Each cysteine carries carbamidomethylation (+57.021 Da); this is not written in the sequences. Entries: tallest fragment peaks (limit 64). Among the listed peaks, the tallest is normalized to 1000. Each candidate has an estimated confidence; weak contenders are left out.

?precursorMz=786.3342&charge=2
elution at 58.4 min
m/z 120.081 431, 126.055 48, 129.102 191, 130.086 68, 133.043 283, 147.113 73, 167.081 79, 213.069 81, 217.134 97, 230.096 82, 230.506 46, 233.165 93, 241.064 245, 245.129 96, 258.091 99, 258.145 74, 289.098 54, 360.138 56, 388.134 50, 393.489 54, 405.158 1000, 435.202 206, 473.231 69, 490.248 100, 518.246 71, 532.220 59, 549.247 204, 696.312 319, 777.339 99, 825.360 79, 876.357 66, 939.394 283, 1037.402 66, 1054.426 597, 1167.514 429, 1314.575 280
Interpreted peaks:
147.113 y1 +K
435.202 y3 +CQ
549.247 y4 +N
696.312 y5 +F
825.360 y6 +E
939.394 y7 +N
1054.426 y8 +D
1167.514 y9 +I
1314.575 y10 +F
258.091 b2 +CP
405.158 b3 +F
518.246 b4 +I
876.357 b7 +DNE
129.102 y1-H2O
130.086 y1-NH3
258.145 y2-NH3
532.220 y4-NH3
1037.402 y8-NH3
133.043 a1
230.096 a2
490.248 a4
217.134 int PF-CO
245.129 int PF
289.098 int CQ
120.081 imm F
Proposed peptides: {"CPFIDNEFNCQK": "99%"}
Modifications: only the fixed ones | Molecular formula: C67H98N18O22S2 | Matched intensity: 85% | Cleavages seen: 9 of 11 | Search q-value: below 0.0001 | Precursor neutral mass: 1570.654 Da

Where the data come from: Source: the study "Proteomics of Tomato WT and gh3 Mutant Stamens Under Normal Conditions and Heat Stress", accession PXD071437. Species sampled: Solanum lycopersicum. Sample conditions: strain: Micro-Tom; material: stamens from 10 mm floral buds. Digestion protease: trypsin. Mass spectrometer used: Q Exactive.